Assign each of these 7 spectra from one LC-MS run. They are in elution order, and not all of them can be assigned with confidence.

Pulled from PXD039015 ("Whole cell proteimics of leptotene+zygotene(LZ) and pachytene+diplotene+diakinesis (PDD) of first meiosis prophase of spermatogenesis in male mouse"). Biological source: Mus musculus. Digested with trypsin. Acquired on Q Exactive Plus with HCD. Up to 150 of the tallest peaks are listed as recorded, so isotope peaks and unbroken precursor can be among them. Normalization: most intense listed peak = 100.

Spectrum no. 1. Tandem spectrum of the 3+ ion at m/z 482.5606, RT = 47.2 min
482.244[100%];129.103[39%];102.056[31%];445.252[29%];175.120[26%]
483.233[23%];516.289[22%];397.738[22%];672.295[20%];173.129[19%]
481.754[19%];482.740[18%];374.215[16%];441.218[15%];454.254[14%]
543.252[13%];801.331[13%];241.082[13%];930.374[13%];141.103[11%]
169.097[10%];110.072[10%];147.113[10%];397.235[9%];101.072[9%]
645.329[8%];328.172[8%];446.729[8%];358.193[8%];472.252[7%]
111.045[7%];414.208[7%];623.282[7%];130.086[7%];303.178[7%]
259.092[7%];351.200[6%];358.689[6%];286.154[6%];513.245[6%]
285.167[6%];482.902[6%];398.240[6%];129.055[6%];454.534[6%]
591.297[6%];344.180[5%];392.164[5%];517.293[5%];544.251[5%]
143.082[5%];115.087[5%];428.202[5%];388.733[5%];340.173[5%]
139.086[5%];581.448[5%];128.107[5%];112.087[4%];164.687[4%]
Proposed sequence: RQEEEEEAAAQR
P(correct): 99%
Competing matches: none in contention
Molecular formula: C56H92N20O25
Calculated monoisotopic mass: 1444.6542 Da
Backbone bonds with an ion: 10 of 11
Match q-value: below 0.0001
Protein's organism: Mus musculus
Order not shown by the fragments: R1-Q2
Annotated peaks:
175.120 → y1
303.178 → y2
374.215 → y3
445.252 → y4
516.289 → y5
645.329 → y6
285.167 → b2
414.208 → b3
543.252 → b4
672.295 → b5
801.331 → b6
930.374 → b7
286.154 → y2-NH3
392.164 → b6-H2O^2+
101.072 → Q immonium
102.056 → E immonium
112.087 → R-NH3 immonium
517.293 → y5 isotope
544.251 → b4 isotope

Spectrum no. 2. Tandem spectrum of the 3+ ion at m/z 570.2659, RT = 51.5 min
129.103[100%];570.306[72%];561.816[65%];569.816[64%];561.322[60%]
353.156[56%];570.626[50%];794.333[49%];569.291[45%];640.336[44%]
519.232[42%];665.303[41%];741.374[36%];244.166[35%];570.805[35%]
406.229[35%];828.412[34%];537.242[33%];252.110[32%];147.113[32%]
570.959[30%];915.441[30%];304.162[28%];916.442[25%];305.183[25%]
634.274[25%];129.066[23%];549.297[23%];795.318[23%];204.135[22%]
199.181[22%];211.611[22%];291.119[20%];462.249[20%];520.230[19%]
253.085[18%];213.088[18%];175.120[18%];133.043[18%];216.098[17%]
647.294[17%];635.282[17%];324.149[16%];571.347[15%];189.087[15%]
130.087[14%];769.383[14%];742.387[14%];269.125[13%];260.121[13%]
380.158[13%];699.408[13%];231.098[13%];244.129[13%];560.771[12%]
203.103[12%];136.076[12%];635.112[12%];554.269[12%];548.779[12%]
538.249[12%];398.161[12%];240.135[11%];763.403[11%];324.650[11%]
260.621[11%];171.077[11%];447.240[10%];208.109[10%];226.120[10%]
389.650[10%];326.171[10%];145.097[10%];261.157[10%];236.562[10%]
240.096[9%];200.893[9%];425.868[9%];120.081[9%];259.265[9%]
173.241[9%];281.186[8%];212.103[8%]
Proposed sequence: HNTPSQESSTAYTTGK
P(correct): 99%
Competing matches: none in contention
Molecular formula: C70H109N21O29
Calculated monoisotopic mass: 1707.7700 Da
Backbone bonds with an ion: 12 of 15
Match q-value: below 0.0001
Protein's organism: Mus musculus
Order not shown by the fragments: H1-N2, P4-S5, A11-Y12
Annotated peaks:
147.113 → y1
204.135 → y2
305.183 → y3
406.229 → y4
640.336 → y6
741.374 → y7
828.412 → y8
915.441 → y9
252.110 → b2
353.156 → b3
537.242 → b5
269.125 → b5^2+
665.303 → b6
794.333 → b7
129.103 → y1-H2O
130.087 → y1-NH3
519.232 → b5-H2O
260.121 → b5-H2O^2+
647.294 → b6-H2O
324.149 → b6-H2O^2+
136.076 → Y immonium
324.650 → b6-H2O^2+ isotope
538.249 → b5 isotope
916.442 → y9 isotope

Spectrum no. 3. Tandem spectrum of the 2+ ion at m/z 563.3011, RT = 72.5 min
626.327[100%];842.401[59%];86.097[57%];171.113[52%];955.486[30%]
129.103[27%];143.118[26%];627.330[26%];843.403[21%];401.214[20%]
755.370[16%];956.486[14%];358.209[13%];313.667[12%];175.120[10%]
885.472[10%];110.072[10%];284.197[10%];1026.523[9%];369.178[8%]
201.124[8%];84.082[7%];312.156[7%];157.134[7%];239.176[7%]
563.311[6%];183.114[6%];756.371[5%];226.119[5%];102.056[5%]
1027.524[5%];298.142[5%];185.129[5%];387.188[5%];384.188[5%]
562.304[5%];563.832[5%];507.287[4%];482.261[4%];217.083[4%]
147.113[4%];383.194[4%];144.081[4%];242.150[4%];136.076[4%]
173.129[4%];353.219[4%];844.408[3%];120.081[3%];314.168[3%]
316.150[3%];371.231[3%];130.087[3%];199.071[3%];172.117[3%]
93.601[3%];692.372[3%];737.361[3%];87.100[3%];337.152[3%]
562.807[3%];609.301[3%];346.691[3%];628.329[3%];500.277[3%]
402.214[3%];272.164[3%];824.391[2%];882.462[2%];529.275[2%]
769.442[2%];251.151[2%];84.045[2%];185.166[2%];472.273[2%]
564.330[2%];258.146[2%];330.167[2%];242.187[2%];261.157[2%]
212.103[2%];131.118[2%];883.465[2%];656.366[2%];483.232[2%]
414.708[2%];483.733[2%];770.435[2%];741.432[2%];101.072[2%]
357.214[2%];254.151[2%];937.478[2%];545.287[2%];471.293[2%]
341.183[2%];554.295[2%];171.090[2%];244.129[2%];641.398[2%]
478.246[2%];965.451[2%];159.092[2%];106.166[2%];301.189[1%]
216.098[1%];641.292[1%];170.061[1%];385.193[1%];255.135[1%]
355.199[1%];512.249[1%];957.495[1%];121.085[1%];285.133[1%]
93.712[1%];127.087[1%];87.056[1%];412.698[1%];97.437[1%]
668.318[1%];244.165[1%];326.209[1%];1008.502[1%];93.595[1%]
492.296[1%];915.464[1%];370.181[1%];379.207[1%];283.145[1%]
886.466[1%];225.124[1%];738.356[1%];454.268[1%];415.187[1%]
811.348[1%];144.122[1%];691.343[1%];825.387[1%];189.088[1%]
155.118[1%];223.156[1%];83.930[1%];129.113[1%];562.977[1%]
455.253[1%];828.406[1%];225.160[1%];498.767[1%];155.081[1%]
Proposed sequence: VALSEPQPER
P(correct): 99%
Competing matches: none in contention
Molecular formula: C48H80N14O17
Calculated monoisotopic mass: 1124.5826 Da
Backbone bonds with an ion: 8 of 9
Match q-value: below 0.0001
Protein's organism: Mus musculus
Order not shown by the fragments: P8-E9
Annotated peaks:
175.120 → y1
401.214 → y3
529.275 → y4
626.327 → y5
313.667 → y5^2+
755.370 → y6
842.401 → y7
955.486 → y8
478.246 → y8^2+
1026.523 → y9
171.113 → b2
284.197 → b3
371.231 → b4
500.277 → b5
384.188 → y3-NH3
512.249 → y4-NH3
609.301 → y5-NH3
737.361 → y6-H2O
824.391 → y7-H2O
412.698 → y7-H2O^2+
937.478 → y8-H2O
353.219 → b4-H2O
482.261 → b5-H2O
143.118 → a2
554.295 → parent-H2O^2+
157.134 → AL-CO internal
173.129 → LS-CO internal
183.114 → LS-H2O internal
185.129 → AL internal
189.088 → SE-CO internal
199.071 → SE-H2O internal
201.124 → LS internal
217.083 → SE internal
226.119 → PQ internal
312.156 → LSE-H2O internal
330.167 → LSE internal
84.045 → E-H2O immonium
86.097 → L/I immonium
101.072 → Q immonium
102.056 → E immonium
129.113 → R immonium
87.100 → L/I immonium isotope
144.122 → a2 isotope
172.117 → b2 isotope
314.168 → y5^2+ isotope
385.193 → y3-NH3 isotope
402.214 → y3 isotope
627.330 → y5 isotope
628.329 → y5 2nd isotope
756.371 → y6 isotope
825.387 → y7-H2O isotope
843.403 → y7 isotope
844.408 → y7 2nd isotope
956.486 → y8 isotope
957.495 → y8 2nd isotope
1027.524 → y9 isotope

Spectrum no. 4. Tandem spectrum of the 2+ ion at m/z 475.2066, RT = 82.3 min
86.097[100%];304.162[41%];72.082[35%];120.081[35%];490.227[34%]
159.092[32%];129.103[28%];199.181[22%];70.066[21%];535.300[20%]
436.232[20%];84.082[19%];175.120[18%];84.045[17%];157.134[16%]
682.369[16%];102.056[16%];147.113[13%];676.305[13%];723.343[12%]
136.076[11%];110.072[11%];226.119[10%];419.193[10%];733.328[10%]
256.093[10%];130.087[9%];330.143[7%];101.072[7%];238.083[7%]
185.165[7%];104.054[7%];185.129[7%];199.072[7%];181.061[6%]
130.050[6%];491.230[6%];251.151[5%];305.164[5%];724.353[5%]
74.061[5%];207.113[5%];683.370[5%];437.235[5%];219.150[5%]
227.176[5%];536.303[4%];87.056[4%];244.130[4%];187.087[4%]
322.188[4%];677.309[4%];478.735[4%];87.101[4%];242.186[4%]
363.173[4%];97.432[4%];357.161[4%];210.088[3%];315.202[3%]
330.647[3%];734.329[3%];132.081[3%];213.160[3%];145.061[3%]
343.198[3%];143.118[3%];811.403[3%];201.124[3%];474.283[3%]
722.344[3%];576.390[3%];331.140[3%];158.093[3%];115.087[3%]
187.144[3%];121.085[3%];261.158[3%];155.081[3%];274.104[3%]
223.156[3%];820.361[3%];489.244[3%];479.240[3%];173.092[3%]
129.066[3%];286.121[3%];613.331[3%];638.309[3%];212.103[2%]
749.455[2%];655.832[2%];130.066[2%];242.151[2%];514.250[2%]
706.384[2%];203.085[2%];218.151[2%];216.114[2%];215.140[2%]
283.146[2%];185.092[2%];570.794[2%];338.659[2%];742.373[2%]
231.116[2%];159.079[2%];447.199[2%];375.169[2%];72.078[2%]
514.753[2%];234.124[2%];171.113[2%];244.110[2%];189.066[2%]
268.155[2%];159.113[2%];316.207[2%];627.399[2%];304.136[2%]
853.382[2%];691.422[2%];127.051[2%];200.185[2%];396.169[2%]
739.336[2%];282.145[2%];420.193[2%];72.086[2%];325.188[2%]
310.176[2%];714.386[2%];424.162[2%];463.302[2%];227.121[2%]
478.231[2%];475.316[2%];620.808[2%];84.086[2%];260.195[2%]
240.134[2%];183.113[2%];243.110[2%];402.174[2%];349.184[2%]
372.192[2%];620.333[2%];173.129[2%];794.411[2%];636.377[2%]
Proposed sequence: [+42.0106]-SSGWADER
P(correct): 99%
Competing matches: none in contention
Molecular formula: C39H56N12O16
Calculated monoisotopic mass: 948.3937 Da
Backbone bonds with an ion: 7 of 7
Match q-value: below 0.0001
Protein's organism: Mus musculus
Order not shown by the fragments: none
Annotated peaks:
175.120 → y1
304.162 → y2
419.193 → y3
490.227 → y4
676.305 → y5
338.659 → y5^2+
733.328 → y6
820.361 → y7
130.050 → b1
274.104 → b3
158.093 → y1-NH3
330.143 → y5-NH3^2+
402.174 → y7-NH3^2+
199.072 → b2-H2O
256.093 → b3-H2O
102.056 → a1
331.140 → SGW internal
84.045 → E-H2O immonium
159.092 → W immonium
305.164 → y2 isotope
330.647 → y5-NH3^2+ isotope
420.193 → y3 isotope
491.230 → y4 isotope
677.309 → y5 isotope
734.329 → y6 isotope

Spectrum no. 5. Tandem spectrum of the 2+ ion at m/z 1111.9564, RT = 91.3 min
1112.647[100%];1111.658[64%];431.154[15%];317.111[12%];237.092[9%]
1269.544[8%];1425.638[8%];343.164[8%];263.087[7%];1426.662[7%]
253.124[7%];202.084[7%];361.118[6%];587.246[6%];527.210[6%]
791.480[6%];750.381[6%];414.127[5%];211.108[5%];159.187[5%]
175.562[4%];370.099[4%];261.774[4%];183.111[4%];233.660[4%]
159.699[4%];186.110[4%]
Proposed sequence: EVNDSMKNSTYGVNSNDMMS
P(correct): 60%
Competing matches: none in contention
Annotated peaks:
237.092 → y2
343.164 → b3
1269.544 → b11
1425.638 → b13
211.108 → b2-H2O
527.210 → b5-H2O
317.111 → NDS internal
361.118 → NDM internal
431.154 → NSND internal

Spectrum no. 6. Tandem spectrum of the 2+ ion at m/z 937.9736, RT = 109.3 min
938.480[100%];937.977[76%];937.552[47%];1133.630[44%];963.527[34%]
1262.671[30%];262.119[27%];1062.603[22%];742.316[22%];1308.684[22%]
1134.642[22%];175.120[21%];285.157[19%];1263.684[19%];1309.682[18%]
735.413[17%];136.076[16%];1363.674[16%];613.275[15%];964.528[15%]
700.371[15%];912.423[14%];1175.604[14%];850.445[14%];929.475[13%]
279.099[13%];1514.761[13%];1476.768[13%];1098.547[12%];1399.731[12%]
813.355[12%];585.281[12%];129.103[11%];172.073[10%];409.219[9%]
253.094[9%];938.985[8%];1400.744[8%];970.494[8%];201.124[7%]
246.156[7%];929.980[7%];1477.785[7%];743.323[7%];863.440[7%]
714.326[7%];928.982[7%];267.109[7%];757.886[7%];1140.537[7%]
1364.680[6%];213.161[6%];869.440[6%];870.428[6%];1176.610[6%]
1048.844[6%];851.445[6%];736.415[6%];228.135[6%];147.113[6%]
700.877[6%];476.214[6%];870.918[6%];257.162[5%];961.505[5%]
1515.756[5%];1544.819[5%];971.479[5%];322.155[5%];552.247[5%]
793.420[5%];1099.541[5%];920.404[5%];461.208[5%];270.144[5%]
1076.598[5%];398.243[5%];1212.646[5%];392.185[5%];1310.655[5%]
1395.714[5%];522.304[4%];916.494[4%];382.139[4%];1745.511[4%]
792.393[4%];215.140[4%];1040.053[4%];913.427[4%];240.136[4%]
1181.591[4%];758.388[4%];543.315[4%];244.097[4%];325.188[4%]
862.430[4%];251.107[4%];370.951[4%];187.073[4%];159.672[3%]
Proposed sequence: FNVDHEAVLDNVLYAR
P(correct): 99%
Competing matches: none in contention
Molecular formula: C84H127N23O26
Calculated monoisotopic mass: 1873.9323 Da
Backbone bonds with an ion: 13 of 15
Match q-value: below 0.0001
Protein's organism: Mus musculus
Order not shown by the fragments: F1-N2, N11-V12
Annotated peaks:
175.120 → y1
246.156 → y2
409.219 → y3
522.304 → y4
735.413 → y6
850.445 → y7
963.527 → y8
1062.603 → y9
1133.630 → y10
1262.671 → y11
1399.731 → y12
700.371 → y12^2+
1514.761 → y13
757.886 → y13^2+
262.119 → b2
476.214 → b4
613.275 → b5
742.316 → b6
813.355 → b7
912.423 → b8
1140.537 → b10
585.281 → a5
714.326 → a6
937.977 → parent^2+
213.161 → VL internal
253.094 → DH internal
267.109 → HE internal
382.139 → DHE internal
136.076 → Y immonium
700.877 → y12^2+ isotope
736.415 → y6 isotope
743.323 → b6 isotope
758.388 → y13^2+ isotope
851.445 → y7 isotope
913.427 → b8 isotope
938.480 → parent^2+ isotope
938.985 → parent^2+ 2nd isotope
964.528 → y8 isotope
1134.642 → y10 isotope
1263.684 → y11 isotope
1400.744 → y12 isotope
1515.756 → y13 isotope
Probably co-isolated: YDLSSPIQTTSTLYER, charge 2, m/z 937.46; its peaks: b2 279.099, b3 392.185, y7 869.440, y9 1098.547, y11 1308.684, y12 1395.714

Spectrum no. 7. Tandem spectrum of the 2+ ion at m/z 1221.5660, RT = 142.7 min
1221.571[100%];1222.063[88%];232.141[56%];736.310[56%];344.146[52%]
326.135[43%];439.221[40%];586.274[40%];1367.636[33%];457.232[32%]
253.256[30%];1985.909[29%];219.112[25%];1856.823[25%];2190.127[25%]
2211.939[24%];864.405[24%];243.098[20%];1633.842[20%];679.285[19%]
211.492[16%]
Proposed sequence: [+42.0106]-AETLEFNDIFQEVKGSMNDGR
P(correct): 90%
Competing matches: none in contention
Molecular formula: C104H160N28O38S
Calculated monoisotopic mass: 2441.1169 Da
Backbone bonds with an ion: 9 of 20
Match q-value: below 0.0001
Protein's organism: Mus musculus
Order not shown by the fragments: A1-E2, F6-I9, F10-V13, S16-D19, G20-R21
Annotated peaks:
232.141 → y2
679.285 → y6
736.310 → y7
864.405 → y8
1367.636 → y12
1985.909 → y17
243.098 → b2
344.146 → b3
457.232 → b4
586.274 → b5
326.135 → b3-H2O
439.221 → b4-H2O
1221.571 → parent^2+
1222.063 → parent^2+ isotope